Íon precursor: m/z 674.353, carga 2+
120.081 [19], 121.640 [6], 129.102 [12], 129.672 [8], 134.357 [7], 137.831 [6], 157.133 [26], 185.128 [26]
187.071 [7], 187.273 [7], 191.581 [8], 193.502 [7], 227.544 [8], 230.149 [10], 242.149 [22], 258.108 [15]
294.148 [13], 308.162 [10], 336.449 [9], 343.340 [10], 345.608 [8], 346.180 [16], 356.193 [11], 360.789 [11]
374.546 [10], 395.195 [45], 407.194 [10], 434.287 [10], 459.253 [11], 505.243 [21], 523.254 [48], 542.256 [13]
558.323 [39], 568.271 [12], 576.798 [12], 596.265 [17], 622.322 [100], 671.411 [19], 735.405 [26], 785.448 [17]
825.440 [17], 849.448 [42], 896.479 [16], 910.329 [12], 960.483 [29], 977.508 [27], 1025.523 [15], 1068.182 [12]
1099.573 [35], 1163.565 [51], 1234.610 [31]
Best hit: IAGEQNIVQTM[Oxidation]K (very strong)
Calculated mass: 1346.6864 Da | Intensity explained: 73% | Cleavages seen: 10 of 11 | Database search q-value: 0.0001 | Protein: Phosphate acyltransferase (plsX, P65738) | Location: 309-320 | Species: Staphylococcus aureus | Precursor neutral mass: 1346.691 Da
Peak identities:
120.081 [19] (none), 121.640 [6] (none), 129.102 [12] (y1-H2O), 129.672 [8] (none), 134.357 [7] (none), 137.831 [6] (none), 157.133 [26] (a2), 185.128 [26] (b2)
187.071 [7] (internal GE), 187.273 [7] (none), 191.581 [8] (none), 193.502 [7] (none), 227.544 [8] (none), 230.149 [10] (y2-CH4SO), 242.149 [22] (b3), 258.108 [15] (internal EQ)
294.148 [13] (y2), 308.162 [10] (none), 336.449 [9] (none), 343.340 [10] (none), 345.608 [8] (none), 346.180 [16] (none), 356.193 [11] (internal QNI), 360.789 [11] (none)
374.546 [10] (none), 395.195 [45] (y3), 407.194 [10] (none), 434.287 [10] (none), 459.253 [11] (y4-CH4SO), 505.243 [21] (y4-H2O), 523.254 [48] (y4), 542.256 [13] (none)
558.323 [39] (y5-CH4SO), 568.271 [12] (none), 576.798 [12] (none), 596.265 [17] (b6-NH3), 622.322 [100] (y5), 671.411 [19] (y6-CH4SO), 735.405 [26] (y6), 785.448 [17] (y7-CH4SO)
825.440 [17] (b8), 849.448 [42] (y7), 896.479 [16] (none), 910.329 [12] (none), 960.483 [29] (y8-NH3), 977.508 [27] (y8), 1025.523 [15] (none), 1068.182 [12] (none)
1099.573 [35] (y10-CH4SO), 1163.565 [51] (y10), 1234.610 [31] (y11)

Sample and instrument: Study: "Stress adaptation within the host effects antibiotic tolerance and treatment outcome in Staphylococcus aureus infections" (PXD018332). The sample analysed here came from Staphylococcus aureus. The study asks how host-mediated stress (acidic pH, neutrophils, murine abscesses) and antibiotic treatment promote antibiotic-tolerant persisters in Staphylococcus aureus. Proteomics of insoluble protein fractions was used to link protein aggregation with dormancy and regrowth. Experimental condition: extract: insoluble protein fraction, trypsin digest. Proteins were digested with trypsin. Analysis was carried out on Q Exactive.